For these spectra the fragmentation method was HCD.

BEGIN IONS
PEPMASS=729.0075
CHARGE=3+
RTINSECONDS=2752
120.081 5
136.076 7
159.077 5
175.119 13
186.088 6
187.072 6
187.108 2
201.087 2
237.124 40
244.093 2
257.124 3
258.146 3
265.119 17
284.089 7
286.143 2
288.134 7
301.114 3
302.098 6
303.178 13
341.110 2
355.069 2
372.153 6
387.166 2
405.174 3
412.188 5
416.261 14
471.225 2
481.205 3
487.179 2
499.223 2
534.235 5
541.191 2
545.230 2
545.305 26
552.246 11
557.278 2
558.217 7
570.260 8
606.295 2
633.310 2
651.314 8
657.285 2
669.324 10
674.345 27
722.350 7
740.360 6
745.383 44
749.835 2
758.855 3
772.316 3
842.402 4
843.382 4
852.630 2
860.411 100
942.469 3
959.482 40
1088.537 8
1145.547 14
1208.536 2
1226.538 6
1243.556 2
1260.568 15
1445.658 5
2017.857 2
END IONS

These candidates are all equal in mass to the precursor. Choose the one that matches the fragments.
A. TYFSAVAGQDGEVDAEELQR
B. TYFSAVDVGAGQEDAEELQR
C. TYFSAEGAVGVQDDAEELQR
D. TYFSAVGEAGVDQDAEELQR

Candidate A. Matched b and y ions per candidate: 20 for A, 13 for B, 12 for C and 14 for D.

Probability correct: 99%
Peak assignments:
- 120.081: F immonium
- 136.076: Y immonium
- 159.077: SA internal
- 175.119: y1
- 186.088: GQ internal
- 187.072: GE internal
- 201.087: AE internal
- 237.124: a2
- 244.093: QD internal
- 257.124: AGQ internal
- 258.146: SAV internal
- 265.119: b2
- 284.089: DGE-H2O internal
- 301.114: GQD internal
- 302.098: DGE internal
- 303.178: y2
- 372.153: AGQD internal
- 412.188: b3
- 416.261: y3
- 471.225: a4
- 481.205: b4-H2O
- 499.223: b4
- 545.305: y4
- 552.246: b5-H2O
- 570.260: b5
- 651.314: b6-H2O
- 669.324: b6
- 674.345: y5
- 722.350: b7-H2O
- 740.360: b7
- 745.383: y6
- 749.835: y14-H2O++
- 758.855: y14++
- 842.402: y7-H2O
- 843.382: y7-NH3
- 860.411: y7
- 942.469: y8-NH3
- 959.482: y8
- 1088.537: y9
- 1145.547: y10
- 1208.536: b12-H2O
- 1226.538: b12
- 1243.556: y11-NH3
- 1260.568: y11
- 1445.658: y13